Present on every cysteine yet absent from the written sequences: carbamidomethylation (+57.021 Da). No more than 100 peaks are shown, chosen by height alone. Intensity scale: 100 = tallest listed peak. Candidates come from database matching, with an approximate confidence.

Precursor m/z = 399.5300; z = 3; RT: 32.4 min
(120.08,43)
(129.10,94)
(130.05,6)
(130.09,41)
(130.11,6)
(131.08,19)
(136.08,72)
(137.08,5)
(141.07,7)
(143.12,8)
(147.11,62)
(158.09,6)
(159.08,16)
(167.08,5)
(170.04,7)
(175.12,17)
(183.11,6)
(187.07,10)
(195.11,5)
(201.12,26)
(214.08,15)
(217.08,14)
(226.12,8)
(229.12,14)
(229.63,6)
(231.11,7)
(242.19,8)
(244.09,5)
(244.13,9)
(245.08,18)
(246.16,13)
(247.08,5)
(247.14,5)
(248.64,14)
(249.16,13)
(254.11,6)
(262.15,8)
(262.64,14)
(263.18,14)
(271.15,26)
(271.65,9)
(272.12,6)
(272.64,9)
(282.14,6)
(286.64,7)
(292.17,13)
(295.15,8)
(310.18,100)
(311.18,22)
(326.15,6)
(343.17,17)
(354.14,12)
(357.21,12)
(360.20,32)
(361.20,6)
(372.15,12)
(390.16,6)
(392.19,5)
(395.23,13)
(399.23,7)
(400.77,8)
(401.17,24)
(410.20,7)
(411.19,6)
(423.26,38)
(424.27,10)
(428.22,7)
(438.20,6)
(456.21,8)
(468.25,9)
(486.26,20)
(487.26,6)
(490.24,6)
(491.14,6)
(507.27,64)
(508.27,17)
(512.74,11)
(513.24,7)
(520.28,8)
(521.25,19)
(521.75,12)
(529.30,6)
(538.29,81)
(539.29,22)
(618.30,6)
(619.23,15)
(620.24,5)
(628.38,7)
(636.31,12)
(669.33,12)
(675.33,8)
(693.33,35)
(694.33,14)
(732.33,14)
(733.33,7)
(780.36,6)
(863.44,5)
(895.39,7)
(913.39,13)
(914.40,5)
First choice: [Acetyl]-LKDEMDLYK
Probability correct: 0.90
Elemental formula: C53H85N11O18S
Precursor error: -9.4 ppm
Species: Homo sapiens
Precursor neutral mass: 1195.568 Da
Matched peaks: 129.10 y1-H2O, 130.09 y1-NH3, 130.11 y1-H2O M+1, 136.08 imm. Y, 137.08 imm. Y M+1, 147.11 y1, 292.17 y2-H2O, 310.18 y2, 311.18 y2 M+1, 423.26 y3, 424.27 y3 M+1, 491.14 internal-DEMD, 512.74 y8-NH3 2+, 520.28 y4-H2O, 521.25 y8 2+, 521.75 y8 2+ M+1, 538.29 y4, 539.29 y4 M+1, 669.33 y5, 780.36 y6-H2O, 895.39 y7-H2O, 913.39 y7, 914.40 y7 M+1
Probably co-isolated: SASSGLGEFNAR/3 at m/z 399.19, with 159.08 b2, 175.12 y1, 246.16 y2, 360.20 y3, 390.16 b5, 507.27 y4, 636.31 y5, 693.33 y6, 863.44 y8

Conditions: Sample from Homo sapiens. Enzymatic digestion was performed using trypsin. Fragmentation was carried out by HCD.